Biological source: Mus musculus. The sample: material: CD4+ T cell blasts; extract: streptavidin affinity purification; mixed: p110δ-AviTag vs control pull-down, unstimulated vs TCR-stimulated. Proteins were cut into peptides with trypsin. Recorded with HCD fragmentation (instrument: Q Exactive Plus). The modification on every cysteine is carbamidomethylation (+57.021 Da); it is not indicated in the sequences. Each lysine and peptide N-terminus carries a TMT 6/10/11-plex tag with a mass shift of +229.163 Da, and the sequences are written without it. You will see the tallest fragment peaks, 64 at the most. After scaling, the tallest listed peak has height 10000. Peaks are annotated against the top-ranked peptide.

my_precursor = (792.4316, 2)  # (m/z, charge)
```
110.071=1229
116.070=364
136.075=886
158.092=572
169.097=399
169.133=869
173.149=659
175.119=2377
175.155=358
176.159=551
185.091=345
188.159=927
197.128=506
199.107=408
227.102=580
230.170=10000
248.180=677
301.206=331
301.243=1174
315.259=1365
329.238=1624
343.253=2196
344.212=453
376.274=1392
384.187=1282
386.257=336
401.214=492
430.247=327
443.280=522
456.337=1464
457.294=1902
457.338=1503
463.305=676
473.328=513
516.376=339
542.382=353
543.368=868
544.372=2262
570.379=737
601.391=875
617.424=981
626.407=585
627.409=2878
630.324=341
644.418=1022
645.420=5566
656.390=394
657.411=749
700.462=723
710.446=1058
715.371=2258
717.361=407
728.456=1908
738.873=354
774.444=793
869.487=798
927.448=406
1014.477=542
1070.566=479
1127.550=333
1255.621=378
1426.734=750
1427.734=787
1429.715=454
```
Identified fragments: y1 175.119; y3 401.214; y7 715.371; y9 927.448; y10 1014.477; y12 1255.621; b1 329.238; b2 457.294; b3 570.379; b4 657.411; b6 869.487; b9 1070.566; y1-NH3 158.092; y3-NH3 384.187; a1 301.243; a3 542.382; cleaved tag 230.170
Hits: {"VQISPDSGGLPER": 0.99}
Modifications: only the fixed ones | Precursor mass error: -2.0 ppm | Intensity explained: 38% | From protein: Far upstream element-binding protein 2 (Khsrp, Q3U0V1) | Location: 179-191 | Neutral mass: 1582.849 Da | Stretches of unproven order: P5-D6, S7-G9, P11-E12